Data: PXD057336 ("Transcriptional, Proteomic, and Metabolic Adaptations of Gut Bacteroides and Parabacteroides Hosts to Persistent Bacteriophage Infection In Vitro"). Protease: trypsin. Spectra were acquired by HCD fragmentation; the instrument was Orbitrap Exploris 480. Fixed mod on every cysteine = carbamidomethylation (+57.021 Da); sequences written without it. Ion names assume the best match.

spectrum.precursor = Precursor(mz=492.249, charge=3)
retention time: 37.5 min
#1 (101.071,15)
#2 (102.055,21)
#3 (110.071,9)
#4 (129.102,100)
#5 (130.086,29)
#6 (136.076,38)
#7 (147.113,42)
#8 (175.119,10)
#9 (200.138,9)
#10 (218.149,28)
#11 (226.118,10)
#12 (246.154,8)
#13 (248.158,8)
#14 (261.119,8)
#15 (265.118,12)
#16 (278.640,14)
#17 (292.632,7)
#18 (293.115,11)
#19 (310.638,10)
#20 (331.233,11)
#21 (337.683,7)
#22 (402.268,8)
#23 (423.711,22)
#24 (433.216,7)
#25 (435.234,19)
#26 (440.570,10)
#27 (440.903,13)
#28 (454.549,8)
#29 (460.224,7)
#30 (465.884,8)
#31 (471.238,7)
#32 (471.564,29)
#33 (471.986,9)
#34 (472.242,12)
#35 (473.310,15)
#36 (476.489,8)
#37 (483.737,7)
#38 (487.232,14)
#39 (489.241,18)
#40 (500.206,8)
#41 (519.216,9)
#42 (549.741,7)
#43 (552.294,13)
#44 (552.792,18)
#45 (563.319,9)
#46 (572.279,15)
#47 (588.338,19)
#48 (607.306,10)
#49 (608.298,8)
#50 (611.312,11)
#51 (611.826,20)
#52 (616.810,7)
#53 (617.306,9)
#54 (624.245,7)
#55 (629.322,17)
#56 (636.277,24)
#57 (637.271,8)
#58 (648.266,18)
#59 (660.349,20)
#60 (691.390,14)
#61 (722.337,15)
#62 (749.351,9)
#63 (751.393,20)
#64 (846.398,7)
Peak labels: y1 at 175.119, y2 at 246.154, y4 at 489.241, y5 at 636.277, y6 at 749.351, y7 at 846.398, y7(2+) at 423.711, b2 at 200.138, b7 at 629.322, y4-18 at 471.238, y5-64 at 572.279, b7-18 at 611.312, imm E at 102.055
Top candidate: AKAEAASPLM(ox)NEAR
Conf.: 0.90
Monoisotopic mass: 1473.7246 Da
Explained intensity: 19%
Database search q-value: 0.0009
Protein: Arginine--tRNA ligase (argS, A0A6N2UXY6)
Organism: Bacteroides intestinalis
Stretches of unproven order: A1-K2, A3-S7, N11-E12
Likely interfering peptide: M(ox)EKNEPTQNKYDAALAK, 4+, precursor 492.49. Ions: y1 at 147.113, y2 at 218.149, y3 at 331.233, y4 at 402.268, y5 at 473.310, b5 at 648.266, y7 at 751.393